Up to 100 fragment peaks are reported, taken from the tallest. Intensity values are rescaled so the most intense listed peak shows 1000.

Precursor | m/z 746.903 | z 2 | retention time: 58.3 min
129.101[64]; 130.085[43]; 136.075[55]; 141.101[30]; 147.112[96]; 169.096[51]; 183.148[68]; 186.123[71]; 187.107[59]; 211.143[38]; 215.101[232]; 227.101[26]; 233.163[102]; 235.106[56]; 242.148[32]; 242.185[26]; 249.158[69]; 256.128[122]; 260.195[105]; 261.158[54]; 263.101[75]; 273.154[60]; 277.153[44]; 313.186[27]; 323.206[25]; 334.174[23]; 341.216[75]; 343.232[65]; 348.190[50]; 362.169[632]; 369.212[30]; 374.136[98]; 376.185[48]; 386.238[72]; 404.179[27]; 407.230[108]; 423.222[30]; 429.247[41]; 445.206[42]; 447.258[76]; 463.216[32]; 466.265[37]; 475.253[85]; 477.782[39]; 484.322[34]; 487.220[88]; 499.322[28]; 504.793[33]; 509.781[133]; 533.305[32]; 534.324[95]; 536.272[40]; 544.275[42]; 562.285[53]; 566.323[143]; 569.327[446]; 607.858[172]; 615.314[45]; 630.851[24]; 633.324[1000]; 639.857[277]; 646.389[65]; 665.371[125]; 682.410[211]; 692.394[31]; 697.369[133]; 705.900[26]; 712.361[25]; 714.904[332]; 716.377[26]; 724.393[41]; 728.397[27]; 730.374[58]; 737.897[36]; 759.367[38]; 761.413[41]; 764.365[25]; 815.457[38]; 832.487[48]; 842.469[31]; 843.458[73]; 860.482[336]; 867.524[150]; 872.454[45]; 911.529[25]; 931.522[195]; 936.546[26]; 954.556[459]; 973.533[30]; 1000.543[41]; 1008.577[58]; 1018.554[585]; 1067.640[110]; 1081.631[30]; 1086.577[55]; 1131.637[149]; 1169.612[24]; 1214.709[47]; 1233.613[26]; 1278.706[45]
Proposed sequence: VDFLSK(cam)LPEM(ox)LK, probability 0.75
Precursor neutral mass: 1491.791 Da
Peak annotations: 129.10 [y1-H2O] | 130.09 [y1-NH3] | 147.11 [y1] | 183.15 [LP-CO internal] | 187.11 [a2] | 211.14 [LP internal] | 215.10 [b2] | 227.10 [PE internal] | 233.16 [FL-CO internal] | 235.11 [DF-CO internal] | 242.19 [y2-H2O] | 260.20 [y2] | 261.16 [FL internal] | 263.10 [DF internal] | 273.15 [SK(cam) internal] | 334.17 [a3] | 343.23 [y3-CH4SO] | 348.19 [FLS internal] | 362.17 [b3] | 374.14 [PEM(ox) internal] | 376.19 [DFL internal] | 386.24 [LSK(cam) internal] | 407.23 [y3] | 447.26 [a4] | 463.22 [DFLS internal] | 466.27 [y7^2+] | 475.25 [b4] | 477.78 [y8-CH4SO^2+] | 487.22 [LPEM(ox) internal] | 499.32 [LSK(cam)L internal] | 509.78 [y8^2+] | 533.31 [FLSK(cam) internal] | 534.32 [y9-CH4SO^2+] | 536.27 [y4] | 544.28 [b5-H2O] | 562.29 [b5] | 566.32 [y9^2+] | 569.33 [y5-CH4SO] | 607.86 [y10-CH4SO^2+] | 615.31 [y5-H2O] | 630.85 [y10-H2O^2+] | 633.32 [y5] | 639.86 [y10^2+] | 665.37 [y11-CH4SO^2+] | 682.41 [y6-CH4SO] | 697.37 [y11^2+] | 714.90 [prec-CH4SO^2+] | 728.40 [y6-H2O] | 730.37 [b6-NH3] | 737.90 [prec-H2O^2+] | 832.49 [a7] | 842.47 [b7-H2O] | 843.46 [b7-NH3] | 860.48 [b7] | 867.52 [y7-CH4SO] | 931.52 [y7] | 954.56 [y8-CH4SO] | 1000.54 [y8-H2O] | 1018.55 [y8] | 1067.64 [y9-CH4SO] | 1086.58 [b9] | 1131.64 [y9] | 1169.61 [b10-CH4SO] | 1214.71 [y10-CH4SO] | 1233.61 [b10] | 1278.71 [y10]

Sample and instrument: The biological source of the sample is Mus musculus. Sample details: material: neutrophils; treatment: fMLP; bait GST-Rac1-G15A; extract: GST-Rac1-G15A pull-down, high-pH reversed-phase fractions. Proteins were cut into peptides with trypsin. Recorded with HCD fragmentation (instrument: Orbitrap Fusion Lumos).